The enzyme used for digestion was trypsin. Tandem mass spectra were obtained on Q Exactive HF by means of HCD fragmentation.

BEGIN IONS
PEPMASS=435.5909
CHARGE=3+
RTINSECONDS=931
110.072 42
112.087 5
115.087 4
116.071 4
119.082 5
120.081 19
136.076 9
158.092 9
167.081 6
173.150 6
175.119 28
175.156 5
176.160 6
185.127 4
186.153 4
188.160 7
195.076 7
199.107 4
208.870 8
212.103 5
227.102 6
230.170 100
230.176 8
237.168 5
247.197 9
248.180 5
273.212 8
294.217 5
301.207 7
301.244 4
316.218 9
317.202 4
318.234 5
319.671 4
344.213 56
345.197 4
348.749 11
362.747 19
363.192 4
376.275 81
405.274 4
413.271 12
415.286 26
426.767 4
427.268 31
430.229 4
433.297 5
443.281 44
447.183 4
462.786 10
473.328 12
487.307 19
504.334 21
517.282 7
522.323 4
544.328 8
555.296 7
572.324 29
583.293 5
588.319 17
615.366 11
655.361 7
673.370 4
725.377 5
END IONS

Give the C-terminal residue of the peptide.
Lysine, written K.

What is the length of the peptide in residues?
Peptide length = 7 residues.

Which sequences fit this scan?
[+229.1629]-NVETQQK[+229.1629]
Match probability: 99%

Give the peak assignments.
376.275 = y1 | 504.334 = y2 | 344.213 = b1 | 443.281 = b2 | 572.324 = b3 | 673.370 = b4 | 487.307 = y2-17 | 615.366 = y3-17 | 555.296 = b3-17 | 655.361 = b4-18 | 316.218 = a1 | 415.286 = a2 | 544.328 = a3 | 230.170 = tag ion

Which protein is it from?
CCAAT/enhancer-binding protein alpha (CEBPA, P49715), residues 307 to 313.